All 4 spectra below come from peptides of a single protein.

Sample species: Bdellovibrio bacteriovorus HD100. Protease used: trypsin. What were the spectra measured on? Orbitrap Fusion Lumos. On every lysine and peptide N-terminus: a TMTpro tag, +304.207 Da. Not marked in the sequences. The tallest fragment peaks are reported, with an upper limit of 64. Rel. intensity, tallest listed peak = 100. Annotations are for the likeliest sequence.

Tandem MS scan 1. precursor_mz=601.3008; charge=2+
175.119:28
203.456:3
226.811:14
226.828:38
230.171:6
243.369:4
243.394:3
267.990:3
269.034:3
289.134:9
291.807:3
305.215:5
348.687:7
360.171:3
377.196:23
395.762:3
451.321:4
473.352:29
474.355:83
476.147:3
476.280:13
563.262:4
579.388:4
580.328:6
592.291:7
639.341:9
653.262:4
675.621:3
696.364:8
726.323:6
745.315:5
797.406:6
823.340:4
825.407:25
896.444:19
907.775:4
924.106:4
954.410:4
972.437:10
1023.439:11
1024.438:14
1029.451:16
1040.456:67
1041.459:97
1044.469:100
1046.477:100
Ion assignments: 175.12 -> y1, 377.20 -> y3, 563.26 -> y5, 726.32 -> y6, 476.28 -> b2, 639.34 -> b3, 696.36 -> b4, 825.41 -> b5, 896.44 -> b6, 289.13 -> y2-NH3, 360.17 -> y3-NH3, 823.34 -> y7-NH3, 592.29 -> precursor-H2O++, 305.22 -> whole tag
Peptide call: GNYGEAMR
ID confidence: secure, 99%
Other possibilities: none in contention

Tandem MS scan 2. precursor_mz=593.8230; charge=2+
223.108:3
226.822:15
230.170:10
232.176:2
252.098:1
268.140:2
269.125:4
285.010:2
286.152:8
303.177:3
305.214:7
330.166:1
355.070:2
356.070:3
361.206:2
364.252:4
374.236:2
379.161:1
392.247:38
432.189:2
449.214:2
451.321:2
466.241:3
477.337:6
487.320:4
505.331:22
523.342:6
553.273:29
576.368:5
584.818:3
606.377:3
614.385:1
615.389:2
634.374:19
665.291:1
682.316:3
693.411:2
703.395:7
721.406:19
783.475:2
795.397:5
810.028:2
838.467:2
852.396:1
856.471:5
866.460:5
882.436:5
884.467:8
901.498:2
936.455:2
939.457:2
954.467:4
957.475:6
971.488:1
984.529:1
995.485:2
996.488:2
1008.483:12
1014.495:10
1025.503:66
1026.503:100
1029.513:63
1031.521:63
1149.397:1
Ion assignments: 303.18 -> y2, 466.24 -> y3, 553.27 -> y4, 682.32 -> y5, 795.40 -> y6, 392.25 -> b1, 505.33 -> b2, 634.37 -> b3, 721.41 -> b4, 884.47 -> b5, 286.15 -> y2-NH3, 449.21 -> y3-NH3, 665.29 -> y5-NH3, 487.32 -> b2-H2O, 703.40 -> b4-H2O, 866.46 -> b5-H2O, 364.25 -> a1, 477.34 -> a2, 606.38 -> a3, 693.41 -> a4, 856.47 -> a5, 584.82 -> precursor-H2O++, 330.17 -> int. LES, 379.16 -> int. SYQ, 305.21 -> whole tag
Peptide call: SLESYQR
ID confidence: secure, 99%
Other possibilities: none in contention

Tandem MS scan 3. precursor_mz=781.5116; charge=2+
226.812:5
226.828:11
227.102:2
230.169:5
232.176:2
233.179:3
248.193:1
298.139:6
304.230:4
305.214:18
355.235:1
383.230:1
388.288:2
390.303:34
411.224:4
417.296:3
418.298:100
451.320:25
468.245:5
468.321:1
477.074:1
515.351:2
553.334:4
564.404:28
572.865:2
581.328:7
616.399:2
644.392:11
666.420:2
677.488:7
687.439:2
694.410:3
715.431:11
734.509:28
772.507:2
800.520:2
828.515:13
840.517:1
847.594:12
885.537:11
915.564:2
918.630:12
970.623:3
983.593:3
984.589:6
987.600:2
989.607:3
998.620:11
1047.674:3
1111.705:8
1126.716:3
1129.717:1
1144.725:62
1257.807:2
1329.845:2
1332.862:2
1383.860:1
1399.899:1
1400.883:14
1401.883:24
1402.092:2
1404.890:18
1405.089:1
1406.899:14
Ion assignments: 451.32 -> y1, 564.40 -> y2, 677.49 -> y3, 734.51 -> y4, 847.59 -> y5, 918.63 -> y6, 1047.67 -> y7, 1144.73 -> y8, 572.87 -> y8++, 418.30 -> b1, 515.35 -> b2, 644.39 -> b3, 715.43 -> b4, 828.52 -> b5, 885.54 -> b6, 998.62 -> b7, 1111.71 -> b8, 1126.72 -> y8-H2O, 390.30 -> a1, 616.40 -> a3, 687.44 -> a4, 800.52 -> a5, 970.62 -> a7, 772.51 -> precursor-H2O++, 227.10 -> int. PE, 298.14 -> int. PEA, 355.24 -> int. ALGI, 411.22 -> int. PEAL, 468.25 -> int. PEALG, 581.33 -> int. PEALGI, 305.21 -> whole tag
Peptide call: LPEALGILK
ID confidence: secure, 99%
Other possibilities: none in contention

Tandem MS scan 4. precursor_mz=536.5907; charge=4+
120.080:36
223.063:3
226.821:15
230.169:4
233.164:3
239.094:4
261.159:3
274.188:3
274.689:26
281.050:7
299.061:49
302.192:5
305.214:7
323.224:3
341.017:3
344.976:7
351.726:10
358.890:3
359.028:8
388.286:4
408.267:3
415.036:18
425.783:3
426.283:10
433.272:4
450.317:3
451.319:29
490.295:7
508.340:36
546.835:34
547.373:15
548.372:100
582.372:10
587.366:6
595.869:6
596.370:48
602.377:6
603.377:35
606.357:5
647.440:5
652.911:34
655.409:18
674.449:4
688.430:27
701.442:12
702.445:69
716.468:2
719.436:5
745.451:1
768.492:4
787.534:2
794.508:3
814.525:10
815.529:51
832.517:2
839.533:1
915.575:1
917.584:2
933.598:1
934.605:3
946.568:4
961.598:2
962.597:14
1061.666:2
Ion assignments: 451.32 -> y1, 508.34 -> y2, 655.41 -> y3, 768.49 -> y4, 839.53 -> y5, 426.28 -> b2++, 546.84 -> b5++, 596.37 -> b6++, 652.91 -> b7++, 688.43 -> b8++, 587.37 -> b6-H2O++, 120.08 -> imm. F, 305.21 -> whole tag
Peptide call: KNPGSVLALFGK
ID confidence: secure, 99%
Other possibilities: none in contention

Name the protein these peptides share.
Uncharacterized protein (Bd3119, Q6MIN4).

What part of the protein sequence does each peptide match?
SLESYQR (212-218), GNYGEAMR (314-321), KNPGSVLALFGK (329-340), LPEALGILK (494-502).

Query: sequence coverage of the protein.
6% (36 of 590 residues).